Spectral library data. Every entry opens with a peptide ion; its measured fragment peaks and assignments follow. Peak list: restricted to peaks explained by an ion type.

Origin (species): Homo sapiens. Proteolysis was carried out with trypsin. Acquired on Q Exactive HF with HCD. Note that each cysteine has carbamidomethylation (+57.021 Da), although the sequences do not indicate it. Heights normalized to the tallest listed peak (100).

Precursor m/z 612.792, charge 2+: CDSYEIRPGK
129.102 [100] "y1-H2O"
130.086 [42] "y1-NH3"
133.043 [32] "a1"
136.075 [71] "Y immonium"
147.112 [56] "y1"
204.134 [8] "y2"
248.070 [11] "a2"
276.064 [30] "b2"
301.186 [22] "y3"
345.085 [12] "b3-H2O"
363.096 [19] "b3"
457.288 [7] "y4"
570.372 [29] "y5"
699.412 [31] "y6"
862.477 [21] "y7"
949.507 [32] "y8"
1064.533 [14] "y9"
Estimated confidence: 90%

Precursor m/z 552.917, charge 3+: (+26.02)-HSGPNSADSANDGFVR
120.081 [23] "F immonium"
131.081 [25] "int SA-CO"
136.087 [16] "a1"
141.065 [10] "int SA-H2O"
158.092 [11] "y1-NH3"
159.076 [13] "int SA"
164.082 [14] "b1"
175.119 [64] "y1"
185.056 [11] "int DS-H2O"
203.066 [11] "int DS"
230.077 [11] "int ND"
251.113 [38] "b2"
256.093 [10] "int SAD-H2O"
257.160 [13] "y2-NH3"
274.103 [10] "int SAD"
274.187 [13] "y2"
287.098 [10] "int NDG"
290.124 [8] "b3-H2O"
294.629 [57] "b6-H2O^2"
295.121 [11] "b6-NH3^2"
303.635 [15] "b6^2"
308.135 [48] "b3"
387.661 [8] "b8-H2O^2"
405.188 [9] "b4"
478.276 [100] "y4"
491.235 [8] "a5"
519.230 [70] "b5"
578.269 [10] "a6"
588.252 [77] "b6-H2O"
593.303 [38] "y5"
606.262 [44] "b6"
659.288 [10] "b7-H2O"
690.318 [19] "y6-NH3"
707.346 [67] "y6"
761.355 [9] "y7-NH3"
778.383 [25] "y7"
792.325 [31] "b8"
861.348 [18] "b9-H2O"
865.414 [30] "y8"
962.433 [11] "y9-H2O"
963.414 [8] "y9-NH3"
980.442 [34] "y9"
Estimated confidence: 90%

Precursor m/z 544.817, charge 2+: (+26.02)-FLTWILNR
120.080 [12] "F immonium"
146.096 [37] "a1"
158.092 [4] "y1-NH3"
159.091 [7] "W immonium"
174.091 [2] "b1"
175.119 [23] "y1"
199.180 [3] "int IL-CO"
227.175 [3] "int IL"
228.134 [3] "int LN"
259.180 [100] "a2"
260.139 [10] "int TW-CO"
270.123 [1] "int TW-H2O"
272.135 [16] "y2-NH3"
272.175 [6] "int WI-CO"
287.175 [18] "b2"
288.134 [25] "int TW"
289.161 [6] "y2"
300.170 [4] "int WI"
370.211 [4] "b3-H2O"
385.219 [8] "y3-NH3"
388.222 [6] "b3"
401.217 [10] "int LTW"
402.245 [15] "y3"
498.302 [3] "y4-NH3"
514.301 [2] "int LTWI"
515.329 [24] "y4"
684.379 [2] "y5-NH3"
701.407 [35] "y5"
784.442 [3] "y6-H2O"
785.429 [4] "y6-NH3"
802.455 [70] "y6"
915.537 [2] "y7"
Estimated confidence: 85%